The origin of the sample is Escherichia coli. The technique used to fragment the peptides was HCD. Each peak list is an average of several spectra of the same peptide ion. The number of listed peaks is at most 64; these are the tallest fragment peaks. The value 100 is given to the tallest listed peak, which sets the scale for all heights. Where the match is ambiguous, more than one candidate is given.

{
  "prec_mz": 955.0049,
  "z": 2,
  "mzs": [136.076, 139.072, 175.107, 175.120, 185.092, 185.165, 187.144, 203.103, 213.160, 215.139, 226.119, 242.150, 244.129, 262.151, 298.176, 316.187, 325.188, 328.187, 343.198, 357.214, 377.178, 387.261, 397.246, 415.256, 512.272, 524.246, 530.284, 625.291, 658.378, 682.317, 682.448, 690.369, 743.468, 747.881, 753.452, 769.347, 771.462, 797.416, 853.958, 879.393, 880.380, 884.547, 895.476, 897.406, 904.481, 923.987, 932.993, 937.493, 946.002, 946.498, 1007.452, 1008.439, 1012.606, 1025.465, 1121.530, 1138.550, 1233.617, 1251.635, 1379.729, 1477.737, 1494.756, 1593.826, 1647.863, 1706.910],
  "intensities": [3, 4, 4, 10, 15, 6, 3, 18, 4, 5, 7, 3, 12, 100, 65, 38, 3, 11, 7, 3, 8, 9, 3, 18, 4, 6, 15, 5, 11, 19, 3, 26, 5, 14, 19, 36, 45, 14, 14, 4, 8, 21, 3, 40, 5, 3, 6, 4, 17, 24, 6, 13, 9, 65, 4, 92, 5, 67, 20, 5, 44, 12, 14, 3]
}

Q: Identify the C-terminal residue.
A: R, arginine.

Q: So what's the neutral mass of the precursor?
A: First m/z − 1.00728, then × 2: 1907.995 Da.

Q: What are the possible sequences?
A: TTLVDKLLQQSGTFDSR
Match probability: 0.99

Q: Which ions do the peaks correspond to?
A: 262.15 (y2), 1138.55 (y10), 1251.64 (y11), 298.18 (b3-H2O), 1025.47 (y9), 771.46 (b7), 1494.76 (y13), 897.41 (y8), 316.19 (b3), 769.35 (y7), 690.37 (y12²⁺), 946.50 (p-NH3²⁺), 884.55 (b8), 1379.73 (y12), 753.45 (b7-H2O), 682.32 (y6), 415.26 (b4), 203.10 (b2), 946.00 (p-H2O²⁺), 530.28 (b5), 185.09 (b2-H2O), 747.88 (y13²⁺), 797.42 (y14²⁺), 1647.86 (b15), 853.96 (y15²⁺), 1008.44 (y9-NH3), 1593.83 (y14), 244.13 (int(DK)), 328.19 (int(LVD)), 658.38 (b6), 175.12 (y1), 387.26 (a4), 1012.61 (b9), 880.38 (y8-NH3), 377.18 (y3), 343.20 (int(VDK)), 524.25 (y4), 185.17 (int(LV-CO)), 1007.45 (y9-H2O), 1233.62 (y11-H2O), 625.29 (y5), 1477.74 (y13-NH3), 215.14 (int(TL)), 743.47 (a7), 904.48 (y16²⁺), 175.11 (a2), 213.16 (int(LV)), 512.27 (b5-H2O), 879.39 (y8-H2O), 1121.53 (y10-NH3), 1706.91 (y15), 242.15 (int(LQ)), 397.25 (b4-H2O), 895.48 (y16-H2O²⁺), 357.21 (int(DKL)), 187.14 (int(TL-CO))

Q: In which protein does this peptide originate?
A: Large ribosomal subunit assembly factor BipA (bipA, P0DTT0), residues 19 to 35.

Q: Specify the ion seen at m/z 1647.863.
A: m/z 1647.863 is labelled b15, which refers to the first 15 residues (TTLVDKLLQQSGTFD), charge 1+.

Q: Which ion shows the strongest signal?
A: That peak, m/z 262.151, is y2: the last 2 residues (SR), charge 1+.

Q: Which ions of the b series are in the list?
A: b2, b3, b4, b5, b6, b7, b8, b9 and b15.